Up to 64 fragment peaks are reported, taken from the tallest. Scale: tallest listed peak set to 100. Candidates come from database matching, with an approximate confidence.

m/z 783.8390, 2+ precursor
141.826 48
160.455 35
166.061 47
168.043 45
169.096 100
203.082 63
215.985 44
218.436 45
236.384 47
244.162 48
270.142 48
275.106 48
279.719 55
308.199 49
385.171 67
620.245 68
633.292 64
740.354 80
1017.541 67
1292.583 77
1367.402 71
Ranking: {"[+42.0106]-TMETQMSQNVCPR": "60%", "anything else": "40%"}
Precursor neutral mass: 1565.663 Da
Peak identities: 275.106 [b2+], 1292.583 [y11+]

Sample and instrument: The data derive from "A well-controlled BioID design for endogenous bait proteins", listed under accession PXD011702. The sample was prepared from Homo sapiens. Experimental condition: strain: HCT116; material: cells; treatment: doxorubicin and biotin; dose: doxorubicin 1 µM; biotin 50 µM; time: 24 h; medium: McCoy's 5A with dialyzed FBS; extract: streptavidin enrichment of biotinylated proteins. Proteins were digested with trypsin. Instrument | Q Exactive. Charge deconvolution was applied to those fragments whose charge was readable.